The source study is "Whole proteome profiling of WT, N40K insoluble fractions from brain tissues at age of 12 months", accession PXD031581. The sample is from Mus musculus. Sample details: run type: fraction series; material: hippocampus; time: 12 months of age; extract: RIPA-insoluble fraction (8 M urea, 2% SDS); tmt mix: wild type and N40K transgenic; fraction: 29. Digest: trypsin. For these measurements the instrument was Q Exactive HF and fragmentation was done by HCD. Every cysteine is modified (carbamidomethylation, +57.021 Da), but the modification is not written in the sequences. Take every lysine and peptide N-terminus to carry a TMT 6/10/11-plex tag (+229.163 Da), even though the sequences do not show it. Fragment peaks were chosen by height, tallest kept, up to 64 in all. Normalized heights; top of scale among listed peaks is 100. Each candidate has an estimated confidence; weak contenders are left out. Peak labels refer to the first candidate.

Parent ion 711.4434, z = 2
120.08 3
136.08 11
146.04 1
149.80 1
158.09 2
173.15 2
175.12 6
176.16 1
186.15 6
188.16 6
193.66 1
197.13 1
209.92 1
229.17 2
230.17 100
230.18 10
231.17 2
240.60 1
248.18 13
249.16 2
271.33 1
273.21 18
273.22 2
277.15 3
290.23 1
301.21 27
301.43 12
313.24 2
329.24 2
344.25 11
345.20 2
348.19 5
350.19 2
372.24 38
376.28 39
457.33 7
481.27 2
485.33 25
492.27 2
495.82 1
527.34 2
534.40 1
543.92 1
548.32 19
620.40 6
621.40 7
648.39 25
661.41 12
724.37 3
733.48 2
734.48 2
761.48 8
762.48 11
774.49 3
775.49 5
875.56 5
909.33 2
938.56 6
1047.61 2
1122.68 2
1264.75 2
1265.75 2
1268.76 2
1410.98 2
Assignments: 230.17 [intact tag] | 376.28 [y1] | 372.24 [b2] | 301.21 [b1] | 648.39 [b4] | 485.33 [b3] | 548.32 [y3] | 273.21 [a1] | 661.41 [y4] | 344.25 [a2] | 136.08 [imm(Y)] | 761.48 [b5] | 457.33 [a3] | 620.40 [a4] | 348.19 [int(ALY)] | 774.49 [y5] | 277.15 [int(LY)] | 249.16 [int(LY-CO)] | 733.48 [a5]
Candidate: AALYIIGDK (99%)
PTMs: only the fixed ones; Elemental formula: C61[13C]8H114N12[15N]2O17; Calculated mass: 1420.8695 Da; Error: +1.9 ppm; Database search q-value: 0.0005; Source protein: Myotubularin-related protein 5 (Sbf1, Q6ZPE2)